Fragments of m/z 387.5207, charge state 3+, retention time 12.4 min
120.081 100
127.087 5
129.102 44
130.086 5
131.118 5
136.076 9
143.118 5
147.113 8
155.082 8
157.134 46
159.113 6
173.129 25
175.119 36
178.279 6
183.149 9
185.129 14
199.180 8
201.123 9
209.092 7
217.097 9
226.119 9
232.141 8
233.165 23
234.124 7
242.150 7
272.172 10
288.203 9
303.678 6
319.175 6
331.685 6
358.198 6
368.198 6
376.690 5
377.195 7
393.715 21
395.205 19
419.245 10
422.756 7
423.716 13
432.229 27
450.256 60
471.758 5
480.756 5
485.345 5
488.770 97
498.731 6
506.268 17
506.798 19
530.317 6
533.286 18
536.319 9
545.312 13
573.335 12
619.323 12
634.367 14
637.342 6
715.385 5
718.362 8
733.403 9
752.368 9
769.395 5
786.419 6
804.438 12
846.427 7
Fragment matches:
- 175.119: y(1)
- 232.141: y(2)
- 395.205: y(3)
- 637.342: y(5)
- 319.175: y(5)(2+)
- 752.368: y(6)
- 376.690: y(6)(2+)
- 377.195: y(3)-H2O
- 506.268: y(4)-NH3
- 498.731: y(8)-NH3(2+)
- 234.124: a(2)
- 120.081: immonium F
- 136.076: immonium Y
First choice: FNFDNKYGR
Confidence: confident
Modified residues: none; Molecular formula: C53H73N15O15; Precursor error: -0.7 ppm; Share of listed intensity explained: 25%; Bond coverage: 5 of 8; Source protein: Protein strawberry notch homolog 1 (Sbno1, Q689Z5); Neutral mass: 1159.540 Da

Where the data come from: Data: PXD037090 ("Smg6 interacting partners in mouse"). Source organism: Mus musculus. Conditions of this sample: material: chromatoid body from testis; genotype: control (Smg6 floxed, Ngn3-Cre negative); extract: DDX4 immunoprecipitation (chromatoid body isolation). Cleavage enzyme: trypsin. Instrument: LTQ Orbitrap Elite; fragmentation: HCD.